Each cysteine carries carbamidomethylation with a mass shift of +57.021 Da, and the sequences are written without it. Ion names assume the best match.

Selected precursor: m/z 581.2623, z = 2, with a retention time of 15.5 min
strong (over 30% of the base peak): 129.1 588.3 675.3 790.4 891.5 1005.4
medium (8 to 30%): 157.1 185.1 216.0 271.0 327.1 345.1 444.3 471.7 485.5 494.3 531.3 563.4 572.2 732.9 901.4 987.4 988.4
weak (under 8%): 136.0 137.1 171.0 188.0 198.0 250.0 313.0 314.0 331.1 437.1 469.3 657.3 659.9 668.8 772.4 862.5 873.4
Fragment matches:
129.1  a2
157.1  b2
185.1  y1
271.0  b3
327.1  y2-H2O
345.1  y2
444.3  y3
469.3  b5-H2O
494.3  y9-H2O²⁺
531.3  y4
572.2  p-H2O²⁺
588.3  y5
657.3  y6-H2O
675.3  y6
772.4  y7-H2O
790.4  y7
873.4  y8-H2O
891.5  y8
987.4  y9-H2O
988.4  y9-NH3
1005.4  y9
Top candidate: GVNTDSGSVCR[Label:13C(6)15N(4)]
How sure: 99%
Modified residues: a heavy SILAC label on R11 | Molecular formula: C37[13C]6H74N12[15N]4O19S | Calculated mass: 1160.5120 Da | Precursor mass error: -1.6 ppm | Matched intensity: 79% | Bond coverage: 9 of 10 | Taxon: Homo sapiens | Observed mass: 1160.510 Da | Order taken from the database: G1-V2

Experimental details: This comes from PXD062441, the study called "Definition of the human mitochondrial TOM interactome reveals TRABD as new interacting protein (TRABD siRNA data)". The sample was obtained from Homo sapiens. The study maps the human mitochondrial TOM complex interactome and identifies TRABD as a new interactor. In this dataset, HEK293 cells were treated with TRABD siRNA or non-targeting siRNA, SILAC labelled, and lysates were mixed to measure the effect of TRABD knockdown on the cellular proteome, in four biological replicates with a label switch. Recorded for this sample: strain: HEK293 Flp-In T-REx; material: whole cell lysate; medium: SILAC DMEM high glucose with 10% dialyzed FBS; time: 72 h after siRNA transfection; silac mix: TRABD siRNA versus non-targeting siRNA. The proteins were cleaved with trypsin. How were the spectra acquired? On Orbitrap Ascend, using HCD. Fragment tolerance: 0.5 m/z.